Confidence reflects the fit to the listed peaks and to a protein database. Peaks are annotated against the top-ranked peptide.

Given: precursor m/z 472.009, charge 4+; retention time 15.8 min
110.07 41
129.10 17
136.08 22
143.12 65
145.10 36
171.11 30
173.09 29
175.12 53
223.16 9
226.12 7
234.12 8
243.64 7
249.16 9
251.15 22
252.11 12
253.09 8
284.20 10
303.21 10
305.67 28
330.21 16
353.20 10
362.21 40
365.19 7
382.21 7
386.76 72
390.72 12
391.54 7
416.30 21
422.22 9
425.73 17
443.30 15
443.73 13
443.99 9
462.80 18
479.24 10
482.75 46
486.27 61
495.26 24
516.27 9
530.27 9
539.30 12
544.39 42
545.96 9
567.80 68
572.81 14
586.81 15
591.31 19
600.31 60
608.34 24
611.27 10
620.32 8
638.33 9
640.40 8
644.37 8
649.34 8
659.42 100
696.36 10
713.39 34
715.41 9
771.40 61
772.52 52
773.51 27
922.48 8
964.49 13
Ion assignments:
175.12 y1
486.27 y4
243.64 y4^2+
600.31 y5
713.39 y6
425.73 y7^2+
964.49 y9
482.75 y9^2+
539.30 y10^2+
567.80 y11^2+
591.31 y17^3+
443.73 y17^4+
251.15 b2
638.33 b6
586.81 b12^2+
391.54 b12^3+
620.32 b6-H2O
223.16 a2
252.11 int. GGH
365.19 int. HIN
422.22 int. GHIN
110.07 imm(H)
443.99 y17^4+ M+1
Sequence: LHDKGSIGIGGHINPVDR, probability 99%
PTMs: none; Chemical formula: C81H133N27O25; Theoretical neutral mass: 1883.9966 Da; Intensity explained: 37%; Backbone bonds with an ion: 11 of 17; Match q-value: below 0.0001; Protein match: Phosphoesterase (Amuc_2046, B2UP85); Taxon: Akkermansia muciniphila; Order taken from the database: D3-S6, P15-D17
Likely interfering peptide: GLIDKLKR, charge 2, m/z 471.81; its peaks: b2 171.11, b3 284.20, y2 303.21, y3 416.30, y4 544.39, b6 640.40, y5 659.42

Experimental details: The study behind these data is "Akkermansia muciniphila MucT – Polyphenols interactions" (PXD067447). Source organism: Akkermansia muciniphila ATCC BAA-835. Sample conditions: strain: MucT (ATCC BAA-835); material: cells; medium: basal medium; treatment: vehicle control; time: 12 h. Digest: trypsin. Fragmentation was carried out by HCD, with Orbitrap Exploris 480 as the instrument.